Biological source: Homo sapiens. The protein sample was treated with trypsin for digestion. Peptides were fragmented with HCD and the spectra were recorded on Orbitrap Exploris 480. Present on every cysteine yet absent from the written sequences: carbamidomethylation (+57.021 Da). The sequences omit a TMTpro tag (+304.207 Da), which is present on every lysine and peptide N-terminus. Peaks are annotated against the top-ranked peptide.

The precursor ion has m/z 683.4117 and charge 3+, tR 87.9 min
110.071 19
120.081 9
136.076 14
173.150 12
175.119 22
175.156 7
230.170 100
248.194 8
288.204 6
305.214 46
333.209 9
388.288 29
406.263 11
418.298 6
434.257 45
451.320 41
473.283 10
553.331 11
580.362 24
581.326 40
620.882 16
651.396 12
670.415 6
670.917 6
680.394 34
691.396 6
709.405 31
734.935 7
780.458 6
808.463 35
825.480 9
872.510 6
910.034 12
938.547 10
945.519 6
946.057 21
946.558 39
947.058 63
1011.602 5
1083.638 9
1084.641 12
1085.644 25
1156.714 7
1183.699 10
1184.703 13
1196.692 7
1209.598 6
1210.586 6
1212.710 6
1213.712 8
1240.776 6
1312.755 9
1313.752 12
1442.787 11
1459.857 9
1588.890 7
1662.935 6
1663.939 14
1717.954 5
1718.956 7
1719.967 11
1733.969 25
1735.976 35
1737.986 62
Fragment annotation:
- y1, 451.320
- y2, 580.362
- y3, 709.405
- b1, 434.257
- b2, 581.326
- b3, 680.394
- b5²⁺, 620.882
- b6²⁺, 670.415
- b7²⁺, 734.935
- y3-H2O, 691.396
- a1, 406.263
- a2, 553.331
- imm(F), 120.081
- whole tag, 305.214
- b6²⁺+i, 670.917
Putative peptide: EFVQKVEEK - 0.99
Molecular formula: C75[13C]21H157N15[15N]6O26; Matched intensity: 30%; Backbone bonds with an ion: 7 of 8